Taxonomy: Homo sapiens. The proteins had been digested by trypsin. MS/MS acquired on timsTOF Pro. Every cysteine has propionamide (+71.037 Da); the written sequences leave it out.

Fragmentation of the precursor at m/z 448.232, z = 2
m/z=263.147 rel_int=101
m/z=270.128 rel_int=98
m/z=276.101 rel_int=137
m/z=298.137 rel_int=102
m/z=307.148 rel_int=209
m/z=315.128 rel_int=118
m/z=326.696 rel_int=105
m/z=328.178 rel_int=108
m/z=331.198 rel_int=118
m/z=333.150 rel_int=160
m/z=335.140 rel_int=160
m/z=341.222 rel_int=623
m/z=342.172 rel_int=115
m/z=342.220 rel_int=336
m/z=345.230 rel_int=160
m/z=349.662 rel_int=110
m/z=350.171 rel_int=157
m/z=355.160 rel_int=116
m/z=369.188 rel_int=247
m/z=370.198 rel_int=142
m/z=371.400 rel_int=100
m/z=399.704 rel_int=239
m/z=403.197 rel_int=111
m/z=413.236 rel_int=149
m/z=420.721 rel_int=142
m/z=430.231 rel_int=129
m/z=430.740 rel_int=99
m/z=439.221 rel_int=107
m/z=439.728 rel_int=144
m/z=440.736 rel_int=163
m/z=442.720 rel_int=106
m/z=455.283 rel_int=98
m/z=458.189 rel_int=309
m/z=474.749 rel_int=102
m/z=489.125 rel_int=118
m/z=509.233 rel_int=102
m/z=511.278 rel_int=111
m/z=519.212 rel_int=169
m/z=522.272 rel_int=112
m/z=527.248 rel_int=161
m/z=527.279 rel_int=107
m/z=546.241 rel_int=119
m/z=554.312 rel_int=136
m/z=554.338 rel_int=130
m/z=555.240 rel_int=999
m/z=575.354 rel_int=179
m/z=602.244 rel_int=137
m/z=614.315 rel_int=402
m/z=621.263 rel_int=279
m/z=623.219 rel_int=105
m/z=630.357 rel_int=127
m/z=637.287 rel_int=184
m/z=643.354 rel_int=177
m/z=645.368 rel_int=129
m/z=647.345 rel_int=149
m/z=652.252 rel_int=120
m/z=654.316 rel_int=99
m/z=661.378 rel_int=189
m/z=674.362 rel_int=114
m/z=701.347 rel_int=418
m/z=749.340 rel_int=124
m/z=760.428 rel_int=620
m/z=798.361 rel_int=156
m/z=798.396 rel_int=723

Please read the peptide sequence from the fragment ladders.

The precursor, m/z 448.232 with charge state 2+, has neutral mass 894.449 Da.

y ions in order from the C-terminus, measured from water plus a proton (19.018):
y? 341.222: +322.204 = a gap that this step does not resolve
y? 527.279: +186.057 = a gap (could be A + D, or E + G, in either order)
y? 614.315: +87.036 = S
y? 701.347: +87.032 = S
y? 798.396: +97.049 = P
Interval from the last y ion to the full peptide (MH+): 97.06 = P

b ions: N-terminus first, starting mass one proton (1.007):
b? 555.240: +554.233 = a gap that this step does not resolve
b? 749.340: +194.100 = a gap (could be G + H, or P + P, in either order)
Mass difference, last b ion to MH+ minus H2O: 128.11 = K

Partial sequence: PPSS<186.057><194.100>K.

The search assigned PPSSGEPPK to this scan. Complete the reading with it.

GE weighs 186.064, for the gap of 186.057.
PP weighs 194.106, for the gap of 194.100.
Total: 894.445 Da calculated, 894.449 Da from the precursor.

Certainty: 0.99
Peaks accounted for:
  341.222 y3
  342.172 y7-H2O^2
  399.704 y8^2
  439.221 p-H2O^2
  458.189 internal-PSSGE
  527.248 a6
  527.279 y5
  555.240 b6
  614.315 y6
  701.347 y7
  749.340 b8
  798.396 y8